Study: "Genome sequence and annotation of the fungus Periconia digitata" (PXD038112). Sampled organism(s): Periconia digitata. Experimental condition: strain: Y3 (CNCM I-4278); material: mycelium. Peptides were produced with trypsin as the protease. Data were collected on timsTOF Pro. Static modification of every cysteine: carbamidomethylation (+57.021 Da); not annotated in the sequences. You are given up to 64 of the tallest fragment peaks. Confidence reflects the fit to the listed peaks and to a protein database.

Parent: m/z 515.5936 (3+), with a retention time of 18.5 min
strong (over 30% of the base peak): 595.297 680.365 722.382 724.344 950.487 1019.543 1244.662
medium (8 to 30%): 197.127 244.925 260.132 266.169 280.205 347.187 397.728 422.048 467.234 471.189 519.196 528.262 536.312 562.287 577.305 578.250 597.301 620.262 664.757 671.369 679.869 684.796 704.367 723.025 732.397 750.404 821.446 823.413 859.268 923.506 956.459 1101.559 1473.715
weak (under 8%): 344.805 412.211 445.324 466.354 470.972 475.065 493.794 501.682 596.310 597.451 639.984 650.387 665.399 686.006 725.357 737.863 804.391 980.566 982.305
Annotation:
- 722.382: b7
- 724.344: y6
- 1244.662: y11
- 1019.543: y9
- 950.487: b9
- 595.297: y5
- 823.413: y7
- 821.446: b8
- 671.369: y12-NH3^2+
- 679.869: y12^2+
- 577.305: y5-H2O
- 467.234: b9-NH3^2+
- 347.187: y3
- 197.127: PV internal
- 704.367: b7-H2O
- 650.387: PKPVVE internal
- 412.211: y7^2+
Peptide: ADNPKPVVEFTEAK
Reliability: strong, 90%
Molecular formula: C69H109N17O23
Error: -18.9 ppm
Organism: Periconia digitata
Precursor neutral mass: 1543.759 Da
Order taken from the database: A1-D2, P4-K5, P6-V7, F10-T11, E12-K14